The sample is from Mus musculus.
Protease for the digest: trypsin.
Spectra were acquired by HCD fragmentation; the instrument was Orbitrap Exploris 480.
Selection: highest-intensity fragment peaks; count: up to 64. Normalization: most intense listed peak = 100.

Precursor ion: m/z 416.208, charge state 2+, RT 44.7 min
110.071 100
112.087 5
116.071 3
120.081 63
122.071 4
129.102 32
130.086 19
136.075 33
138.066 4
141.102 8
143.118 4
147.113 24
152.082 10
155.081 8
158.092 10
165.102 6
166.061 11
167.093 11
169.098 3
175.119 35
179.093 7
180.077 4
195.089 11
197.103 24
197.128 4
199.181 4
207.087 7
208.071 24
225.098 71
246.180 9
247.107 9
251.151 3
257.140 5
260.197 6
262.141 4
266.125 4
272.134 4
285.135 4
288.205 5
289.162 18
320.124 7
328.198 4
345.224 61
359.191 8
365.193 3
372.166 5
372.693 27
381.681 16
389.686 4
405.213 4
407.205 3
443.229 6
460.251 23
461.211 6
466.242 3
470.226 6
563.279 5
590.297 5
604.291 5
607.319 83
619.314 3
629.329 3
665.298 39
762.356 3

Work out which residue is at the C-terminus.
Residue: arginine (R).

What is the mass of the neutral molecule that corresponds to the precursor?
830.401 Da. Working: subtract the proton mass 1.00728 from the m/z, then multiply by 2.

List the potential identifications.
SHFDGIR (99%)

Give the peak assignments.
110.071 imm(H) | 607.319 y5 | 225.098 b2 | 120.081 imm(F) | 345.224 y3 | 175.119 y1 | 372.693 y6^2 | 197.103 a2 | 460.251 y4 | 158.092 y1-NH3 | 207.087 b2-H2O | 320.124 FDG internal | 443.229 y4-NH3 | 590.297 y5-NH3 | 288.205 y2 | 257.140 HF-CO internal | 112.087 imm(R-NH3) | 372.166 b3 | 285.135 HF internal | 328.198 y3-NH3 | 407.205 precursor-H2O^2

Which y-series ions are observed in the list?
y1, y2, y3, y4, y5 and y6.

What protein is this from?
Striatin (Strn, O55106), residues 461 to 467.

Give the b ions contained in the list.
b2 and b3.

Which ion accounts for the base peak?
The ion observed at m/z 110.071 is imm(H). It represents the immonium ion of histidine.